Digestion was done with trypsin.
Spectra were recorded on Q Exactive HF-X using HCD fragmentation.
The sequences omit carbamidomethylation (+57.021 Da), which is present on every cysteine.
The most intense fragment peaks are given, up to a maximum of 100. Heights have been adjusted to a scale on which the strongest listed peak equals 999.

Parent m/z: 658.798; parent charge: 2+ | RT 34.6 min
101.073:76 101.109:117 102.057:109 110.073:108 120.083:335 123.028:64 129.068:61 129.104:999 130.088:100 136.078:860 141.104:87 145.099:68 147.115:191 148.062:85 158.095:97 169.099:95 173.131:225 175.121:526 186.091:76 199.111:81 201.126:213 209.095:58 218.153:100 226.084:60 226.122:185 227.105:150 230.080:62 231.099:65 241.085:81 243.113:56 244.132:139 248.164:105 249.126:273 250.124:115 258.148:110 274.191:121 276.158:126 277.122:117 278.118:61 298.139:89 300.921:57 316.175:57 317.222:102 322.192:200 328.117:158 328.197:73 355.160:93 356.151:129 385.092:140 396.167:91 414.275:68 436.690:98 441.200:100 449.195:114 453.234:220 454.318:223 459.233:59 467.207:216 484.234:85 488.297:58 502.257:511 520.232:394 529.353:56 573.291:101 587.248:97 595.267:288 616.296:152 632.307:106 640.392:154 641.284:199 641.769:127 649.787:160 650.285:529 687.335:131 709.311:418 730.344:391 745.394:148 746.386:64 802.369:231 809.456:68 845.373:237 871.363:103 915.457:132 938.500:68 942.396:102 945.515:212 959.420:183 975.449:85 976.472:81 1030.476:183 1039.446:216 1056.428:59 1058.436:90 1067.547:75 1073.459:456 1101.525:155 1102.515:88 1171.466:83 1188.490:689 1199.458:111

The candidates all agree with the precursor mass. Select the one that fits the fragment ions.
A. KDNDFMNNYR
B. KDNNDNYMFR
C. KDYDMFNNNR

B, sequence KDNNDNYMFR.

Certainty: very high
Fragment matches:
a1: 101.109
immonium F: 120.083
immonium Y: 136.078
y1-NH3: 158.095
y1: 175.121
b2-H2O: 226.122
b2-NH3: 227.105
b2: 244.132
y2: 322.192
y3: 453.234
b5: 587.248
y4: 616.296
precursor-H2O^2: 649.787
precursor-NH3^2: 650.285
y5: 730.344
y6: 845.373
y7-NH3: 942.396
y7: 959.420
y8-NH3: 1056.428
y8: 1073.459
y9-NH3: 1171.466
y9: 1188.490